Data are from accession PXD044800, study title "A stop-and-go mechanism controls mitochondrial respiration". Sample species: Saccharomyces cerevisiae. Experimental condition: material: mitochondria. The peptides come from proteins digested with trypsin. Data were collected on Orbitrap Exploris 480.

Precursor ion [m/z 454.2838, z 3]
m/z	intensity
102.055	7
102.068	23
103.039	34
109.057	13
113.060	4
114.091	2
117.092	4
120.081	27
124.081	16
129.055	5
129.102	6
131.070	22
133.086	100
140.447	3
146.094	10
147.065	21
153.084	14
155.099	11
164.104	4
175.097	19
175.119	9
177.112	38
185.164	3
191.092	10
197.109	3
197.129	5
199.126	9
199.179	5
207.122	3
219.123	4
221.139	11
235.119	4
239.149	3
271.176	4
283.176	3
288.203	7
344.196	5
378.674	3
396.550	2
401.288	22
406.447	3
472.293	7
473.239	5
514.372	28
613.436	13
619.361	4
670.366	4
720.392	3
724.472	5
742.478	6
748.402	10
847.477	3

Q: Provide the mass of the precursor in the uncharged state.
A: The expression (m/z − 1.00728) × 3 evaluates to 1359.830 Da.

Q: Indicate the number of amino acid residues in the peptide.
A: Residues: 11.

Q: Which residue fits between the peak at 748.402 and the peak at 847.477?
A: Observed 99.075, residue mass 99.068, matched to valine (V).

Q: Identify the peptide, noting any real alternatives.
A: KFPVFEVIILR
Match probability: 99%
Lower-ranked matches: -

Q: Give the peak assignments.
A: 102.055 is Imm-E; 120.081 is Imm-F; 175.119 is y1; 271.176 is y2-NH3; 288.203 is y2; 344.196 is internal FPV; 401.288 is y3; 472.293 is b4; 473.239 is internal PVFE; 514.372 is y4; 613.436 is y5; 619.361 is b5; 724.472 is y6-H2O; 742.478 is y6; 748.402 is b6; 847.477 is b7